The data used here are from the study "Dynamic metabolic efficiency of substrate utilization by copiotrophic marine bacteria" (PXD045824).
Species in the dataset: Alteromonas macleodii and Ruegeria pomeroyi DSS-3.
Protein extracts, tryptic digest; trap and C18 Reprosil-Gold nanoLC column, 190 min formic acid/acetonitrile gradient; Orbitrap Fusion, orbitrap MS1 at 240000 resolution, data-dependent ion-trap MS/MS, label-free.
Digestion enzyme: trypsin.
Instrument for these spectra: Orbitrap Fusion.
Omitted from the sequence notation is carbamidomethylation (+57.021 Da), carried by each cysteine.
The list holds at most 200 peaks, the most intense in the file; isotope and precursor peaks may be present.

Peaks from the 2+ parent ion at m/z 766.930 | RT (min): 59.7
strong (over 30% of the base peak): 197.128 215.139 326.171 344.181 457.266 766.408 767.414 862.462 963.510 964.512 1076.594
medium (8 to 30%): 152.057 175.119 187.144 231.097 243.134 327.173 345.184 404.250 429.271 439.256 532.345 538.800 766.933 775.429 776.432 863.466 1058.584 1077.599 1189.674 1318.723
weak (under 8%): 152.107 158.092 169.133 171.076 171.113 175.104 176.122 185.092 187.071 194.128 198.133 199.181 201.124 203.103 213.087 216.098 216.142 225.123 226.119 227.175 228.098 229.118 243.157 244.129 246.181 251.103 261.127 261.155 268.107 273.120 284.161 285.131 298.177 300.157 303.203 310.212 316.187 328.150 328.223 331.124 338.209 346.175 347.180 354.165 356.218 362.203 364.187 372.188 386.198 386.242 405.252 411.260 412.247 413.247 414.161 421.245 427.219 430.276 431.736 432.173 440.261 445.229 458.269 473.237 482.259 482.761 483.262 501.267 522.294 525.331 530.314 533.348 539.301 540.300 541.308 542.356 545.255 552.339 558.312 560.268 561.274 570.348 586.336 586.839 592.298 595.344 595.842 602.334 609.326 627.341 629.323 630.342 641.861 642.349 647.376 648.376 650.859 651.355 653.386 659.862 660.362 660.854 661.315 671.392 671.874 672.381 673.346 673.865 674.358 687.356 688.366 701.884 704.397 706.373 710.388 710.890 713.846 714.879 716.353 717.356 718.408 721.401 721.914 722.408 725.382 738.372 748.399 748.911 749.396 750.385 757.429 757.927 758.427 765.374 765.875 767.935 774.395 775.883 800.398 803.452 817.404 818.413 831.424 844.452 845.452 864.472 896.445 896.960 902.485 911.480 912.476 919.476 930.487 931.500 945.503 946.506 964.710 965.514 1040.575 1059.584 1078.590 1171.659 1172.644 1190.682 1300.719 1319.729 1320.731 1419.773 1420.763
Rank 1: ITEILTSGADKTGVK (0.99)
PTMs: none | Chemical formula: C66H117N17O24 | Matched intensity: 70% | Bonds covered: 13 of 14 | Neutral mass: 1531.845 Da | Order taken from the database: V14-K15
Interpreted peaks: 187.071 = internal AD | 187.144 = a2 | 197.128 = b2-H2O | 198.133 = b2-H2O+i | 199.181 = internal IL-CO | 203.103 = internal TE-CO | 213.087 = internal TE-H2O | 215.139 = b2 | 216.098 = internal SGA | 216.142 = b2+i | 225.123 = internal EI-H2O | 227.175 = internal IL | 231.097 = internal TE | 243.134 = internal EI | 244.129 = internal DK | 246.181 = y2 | 303.203 = y3 | 310.212 = internal ILT-H2O | 316.187 = a3 | 326.171 = b3-H2O | 327.173 = b3-H2O+i | 328.223 = internal ILT | 331.124 = internal SGAD | 338.209 = internal EIL-H2O | 344.181 = b3 | 345.184 = b3+i | 356.218 = internal EIL | 372.188 = internal GADK | 386.242 = y4-H2O | 404.250 = y4 | 405.252 = y4+i | 429.271 = a4 | 430.276 = a4+i | 431.736 = y9(2+) | 439.256 = b4-H2O | 440.261 = b4-H2O+i | 457.266 = b4 | 458.269 = b4+i | 482.259 = y10(2+) | 482.761 = y10(2+)+i | 483.262 = y10(2+)+2i | 532.345 = y5 | 533.348 = y5+i | 538.800 = y11(2+) | 539.301 = y11(2+)+i | 542.356 = a5 | 552.339 = b5-H2O | 570.348 = b5 | 586.336 = y12-H2O(2+) | 586.839 = y12-H2O(2+)+i | 595.344 = y12(2+) | 595.842 = y12(2+)+i | 630.342 = y6-NH3 | 647.376 = y6 | 648.376 = y6+i | 650.859 = y13-H2O(2+) | 651.355 = y13-H2O(2+)+i | 653.386 = b6-H2O | 659.862 = y13(2+) | 660.362 = y13(2+)+i | 671.392 = b6 | 710.388 = y14(2+) | 710.890 = y14(2+)+i | 718.408 = y7 | 757.927 = prec-H2O(2+) | 758.427 = b7 | 766.933 = prec(2+) | 775.429 = y8 | 776.432 = y8+i | 844.452 = y9-H2O | 845.452 = y9-H2O+i | 862.462 = y9 | 863.466 = y9+i | 864.472 = y9+2i | 945.503 = y10-H2O | 946.506 = y10-H2O+i | 963.510 = y10 | 964.512 = y10+i | 965.514 = y10+2i | 1058.584 = y11-H2O | 1059.584 = y11-H2O+i | 1076.594 = y11 | 1077.599 = y11+i | 1171.659 = y12-H2O | 1172.644 = y12-NH3 | 1189.674 = y12 | 1190.682 = y12+i | 1300.719 = y13-H2O | 1318.723 = y13 | 1319.729 = y13+i | 1320.731 = y13+2i | 1419.773 = y14